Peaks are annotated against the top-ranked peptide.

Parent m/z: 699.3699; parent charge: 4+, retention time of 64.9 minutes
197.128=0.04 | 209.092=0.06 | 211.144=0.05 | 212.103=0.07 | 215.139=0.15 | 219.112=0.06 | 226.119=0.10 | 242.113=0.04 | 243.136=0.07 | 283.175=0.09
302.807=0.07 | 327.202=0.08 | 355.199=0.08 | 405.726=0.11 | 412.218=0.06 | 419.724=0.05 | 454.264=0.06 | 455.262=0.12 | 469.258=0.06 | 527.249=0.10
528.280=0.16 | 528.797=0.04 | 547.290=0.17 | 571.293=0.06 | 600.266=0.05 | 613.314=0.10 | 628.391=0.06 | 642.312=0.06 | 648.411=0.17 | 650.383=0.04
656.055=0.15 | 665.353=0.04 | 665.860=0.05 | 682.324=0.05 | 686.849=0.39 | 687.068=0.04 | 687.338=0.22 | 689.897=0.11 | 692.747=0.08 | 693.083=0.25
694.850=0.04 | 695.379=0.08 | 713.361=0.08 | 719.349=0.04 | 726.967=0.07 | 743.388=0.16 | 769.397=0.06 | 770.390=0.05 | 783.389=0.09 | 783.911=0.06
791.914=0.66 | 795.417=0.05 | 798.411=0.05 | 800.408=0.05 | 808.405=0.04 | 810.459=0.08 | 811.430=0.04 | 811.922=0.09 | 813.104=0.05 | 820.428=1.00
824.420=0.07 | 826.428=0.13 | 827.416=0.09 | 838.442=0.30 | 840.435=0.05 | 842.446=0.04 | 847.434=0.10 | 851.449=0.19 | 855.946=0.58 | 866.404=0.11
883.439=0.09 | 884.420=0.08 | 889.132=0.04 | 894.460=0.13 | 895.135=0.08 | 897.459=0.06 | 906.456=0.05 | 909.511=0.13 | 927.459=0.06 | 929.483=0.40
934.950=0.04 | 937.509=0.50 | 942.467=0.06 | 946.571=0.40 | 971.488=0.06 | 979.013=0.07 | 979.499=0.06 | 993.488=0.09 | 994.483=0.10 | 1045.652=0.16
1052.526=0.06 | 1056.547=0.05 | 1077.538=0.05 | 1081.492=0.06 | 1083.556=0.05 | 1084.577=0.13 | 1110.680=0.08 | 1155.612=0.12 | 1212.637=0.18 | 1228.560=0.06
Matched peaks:
- int. PL, 211.14
- a2, 215.14
- int. FA, 219.11
- int. AGP, 226.12
- b2, 243.14
- b8++, 419.72
- b9++, 469.26
- y13+++, 528.28
- y14+++, 547.29
- y10++, 613.31
- y11++, 686.85
- y12++, 743.39
- y13++, 791.91
- y14-NH3++, 811.92
- y22+++, 813.10
- y14++, 820.43
- b8, 838.44
- y15-NH3++, 847.43
- y23+++, 851.45
- y15++, 855.95
- y24+++, 894.46
- a9, 909.51
- y16++, 929.48
- b9, 937.51
- y17++, 979.01
- b10, 1084.58
- b11, 1155.61
- b12, 1212.64
Top hit: LEDGRGPLVFAGPIFMNHREQALAR (prob. 0.99)
Intensity explained: 52%; Bonds covered: 11 of 24; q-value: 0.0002; Organism: Mus musculus

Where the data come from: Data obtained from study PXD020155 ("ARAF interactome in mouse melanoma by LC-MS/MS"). In terms of species, the sample is from Mus musculus. Sample details: strain: NRAS-mutated mouse melanoma cells; material: cultured melanoma cells; medium: HAM F-12 with 10% fetal bovine serum; extract: anti-ARAF immunoprecipitation, on-bead tryptic digest. Enzyme: trypsin. The instrument in this experiment was Q Exactive HF-X; ions were fragmented by HCD.